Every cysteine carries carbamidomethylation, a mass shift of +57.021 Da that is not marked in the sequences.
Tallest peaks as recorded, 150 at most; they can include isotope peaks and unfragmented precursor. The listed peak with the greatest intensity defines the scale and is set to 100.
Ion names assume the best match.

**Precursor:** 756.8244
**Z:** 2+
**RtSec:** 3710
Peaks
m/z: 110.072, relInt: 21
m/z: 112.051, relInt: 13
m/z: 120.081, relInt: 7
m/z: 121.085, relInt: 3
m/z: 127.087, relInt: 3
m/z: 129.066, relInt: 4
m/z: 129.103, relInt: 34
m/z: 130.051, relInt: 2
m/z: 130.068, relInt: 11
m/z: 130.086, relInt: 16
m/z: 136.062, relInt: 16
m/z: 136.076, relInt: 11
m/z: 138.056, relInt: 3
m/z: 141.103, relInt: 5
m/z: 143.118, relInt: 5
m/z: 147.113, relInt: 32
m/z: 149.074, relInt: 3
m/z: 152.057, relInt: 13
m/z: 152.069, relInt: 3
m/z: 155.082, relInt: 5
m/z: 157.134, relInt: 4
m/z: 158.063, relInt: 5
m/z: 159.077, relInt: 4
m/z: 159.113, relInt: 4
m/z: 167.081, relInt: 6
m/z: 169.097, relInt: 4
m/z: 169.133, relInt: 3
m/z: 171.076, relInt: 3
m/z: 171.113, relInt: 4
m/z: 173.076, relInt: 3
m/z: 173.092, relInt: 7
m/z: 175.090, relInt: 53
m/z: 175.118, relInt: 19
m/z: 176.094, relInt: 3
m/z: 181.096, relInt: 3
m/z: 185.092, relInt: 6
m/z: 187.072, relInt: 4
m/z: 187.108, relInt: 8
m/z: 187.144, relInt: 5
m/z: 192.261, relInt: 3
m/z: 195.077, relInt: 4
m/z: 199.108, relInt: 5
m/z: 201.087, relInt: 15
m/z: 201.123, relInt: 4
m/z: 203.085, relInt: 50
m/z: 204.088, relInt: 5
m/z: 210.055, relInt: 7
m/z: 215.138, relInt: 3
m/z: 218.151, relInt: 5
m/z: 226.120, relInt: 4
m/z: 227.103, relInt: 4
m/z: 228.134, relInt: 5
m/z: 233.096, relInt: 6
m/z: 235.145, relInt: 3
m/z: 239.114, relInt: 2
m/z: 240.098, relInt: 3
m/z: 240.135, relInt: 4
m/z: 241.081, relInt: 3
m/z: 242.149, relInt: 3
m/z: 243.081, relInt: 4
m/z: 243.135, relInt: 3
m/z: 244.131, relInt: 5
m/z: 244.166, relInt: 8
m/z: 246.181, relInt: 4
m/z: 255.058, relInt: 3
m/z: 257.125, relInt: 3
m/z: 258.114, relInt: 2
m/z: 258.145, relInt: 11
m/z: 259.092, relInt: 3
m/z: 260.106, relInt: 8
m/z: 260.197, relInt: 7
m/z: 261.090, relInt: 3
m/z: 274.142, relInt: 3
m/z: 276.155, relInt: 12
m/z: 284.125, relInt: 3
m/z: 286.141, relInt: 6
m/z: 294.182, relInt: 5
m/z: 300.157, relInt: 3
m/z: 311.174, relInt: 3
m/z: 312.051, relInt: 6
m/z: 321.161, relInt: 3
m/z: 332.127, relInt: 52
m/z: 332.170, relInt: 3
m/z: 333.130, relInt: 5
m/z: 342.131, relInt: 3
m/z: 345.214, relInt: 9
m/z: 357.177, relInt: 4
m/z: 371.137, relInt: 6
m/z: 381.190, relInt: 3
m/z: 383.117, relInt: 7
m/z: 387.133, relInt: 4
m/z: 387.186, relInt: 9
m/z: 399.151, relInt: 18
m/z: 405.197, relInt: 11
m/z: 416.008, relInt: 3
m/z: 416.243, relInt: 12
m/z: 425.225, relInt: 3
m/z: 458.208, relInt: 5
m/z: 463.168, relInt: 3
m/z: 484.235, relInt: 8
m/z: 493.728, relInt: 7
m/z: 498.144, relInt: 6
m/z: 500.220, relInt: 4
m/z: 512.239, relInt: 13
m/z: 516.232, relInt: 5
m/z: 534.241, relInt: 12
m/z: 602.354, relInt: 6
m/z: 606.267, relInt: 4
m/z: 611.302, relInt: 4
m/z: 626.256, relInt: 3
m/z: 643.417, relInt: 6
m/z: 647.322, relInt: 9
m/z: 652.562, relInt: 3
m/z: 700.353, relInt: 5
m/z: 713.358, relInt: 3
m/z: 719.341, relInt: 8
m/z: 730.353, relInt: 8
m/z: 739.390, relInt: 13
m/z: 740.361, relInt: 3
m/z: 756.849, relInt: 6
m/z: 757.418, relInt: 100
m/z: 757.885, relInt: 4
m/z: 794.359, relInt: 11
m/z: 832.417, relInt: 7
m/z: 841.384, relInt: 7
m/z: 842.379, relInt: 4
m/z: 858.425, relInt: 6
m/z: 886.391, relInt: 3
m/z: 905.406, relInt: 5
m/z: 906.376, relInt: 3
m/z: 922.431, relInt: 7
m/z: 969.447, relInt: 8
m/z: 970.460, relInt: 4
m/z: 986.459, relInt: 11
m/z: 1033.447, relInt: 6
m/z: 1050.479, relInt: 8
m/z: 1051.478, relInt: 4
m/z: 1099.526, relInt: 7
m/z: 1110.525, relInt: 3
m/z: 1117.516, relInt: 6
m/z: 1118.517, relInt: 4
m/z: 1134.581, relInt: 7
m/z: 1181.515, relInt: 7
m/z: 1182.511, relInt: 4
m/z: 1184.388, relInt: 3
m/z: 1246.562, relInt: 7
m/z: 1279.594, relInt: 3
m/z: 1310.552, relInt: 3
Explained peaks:
y1+ +K	147.11
y2+ +E	276.16
y3+ +E	405.20
y4+ +E	534.24
y5+ +L	647.32
y6+ +M(+15.99)	794.36
y8+ +QQ	1050.48
y9+ +M	1181.52
y10+ +E	1310.55
b2+ +MA	203.09
b3+ +E	332.13
b4+ +M	463.17
y1-H2O+	129.10
y1-NH3+	130.09
y2-H2O+	258.15
y3-H2O+	387.19
y4-H2O+	516.23
y8-NH3+	1033.45
y9-CH4SO+	1117.52
y10-CH4SO+	1246.56
a2+	175.09
a2+ isotope	176.09
b2+ isotope	204.09
b3+ isotope	333.13
y8+ isotope	1051.48
y9-CH4SO+ isotope	1118.52
y9+ isotope	1182.51
Peptide candidates:
1. MAEMQQM(+15.99)LEEEK (almost certain)
Modifications: oxidation on M7
Elemental formula: C60H101N15O24S3
Monoisotopic mass: 1511.6306 Da
Backbone bonds with an ion: 9 of 11
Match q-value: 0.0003
Protein: Non-muscle myosin heavy chain II (nmy-2, Q22869)
Neutral mass: 1511.634 Da

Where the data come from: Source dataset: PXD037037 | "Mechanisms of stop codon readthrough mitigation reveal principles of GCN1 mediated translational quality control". The study's record names Caenorhabditis elegans and Homo sapiens. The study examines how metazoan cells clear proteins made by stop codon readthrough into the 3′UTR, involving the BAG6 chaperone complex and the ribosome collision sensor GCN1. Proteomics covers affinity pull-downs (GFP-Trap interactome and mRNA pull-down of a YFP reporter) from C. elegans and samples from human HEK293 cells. Cleaved with trypsin. These are HCD spectra acquired on Q Exactive HF.